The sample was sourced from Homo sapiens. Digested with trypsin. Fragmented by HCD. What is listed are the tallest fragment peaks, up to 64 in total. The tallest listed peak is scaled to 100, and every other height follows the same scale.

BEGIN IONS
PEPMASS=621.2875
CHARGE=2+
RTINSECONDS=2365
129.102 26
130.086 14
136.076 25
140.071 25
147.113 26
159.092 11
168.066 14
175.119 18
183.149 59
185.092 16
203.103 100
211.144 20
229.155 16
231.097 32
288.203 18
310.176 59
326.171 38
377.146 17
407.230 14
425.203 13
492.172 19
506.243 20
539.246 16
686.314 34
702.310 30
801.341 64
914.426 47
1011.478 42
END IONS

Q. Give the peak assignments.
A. 147.113 y1 +K, 310.176 y2 +Y, 425.203 y3 +D, 539.246 y4 +N, 686.314 y5 +F, 801.341 y6 +D, 914.426 y7 +L, 1011.478 y8 +P, 506.243 y8(2+), 231.097 b2 +TE, 129.102 y1-H2O, 130.086 y1-NH3, 203.103 a2, 183.149 int. PL-CO, 211.144 int. PL, 326.171 int. PLD, 377.146 int. DFN, 492.172 int. DFND, 702.310 int. PLDFND, 136.076 Imm-Y

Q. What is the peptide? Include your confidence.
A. {"TEPLDFNDYK": "high, 99%"}

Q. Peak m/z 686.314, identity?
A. The peak at m/z 686.314 is the ion y5, which here means the last 5 residues (FNDYK), charge 1+.

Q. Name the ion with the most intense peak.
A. m/z 203.103 is a2: the first 2 residues (TE), charge 1+, minus CO.

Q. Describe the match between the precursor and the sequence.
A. Error in ppm: -0.6 (calculated m/z 621.2879).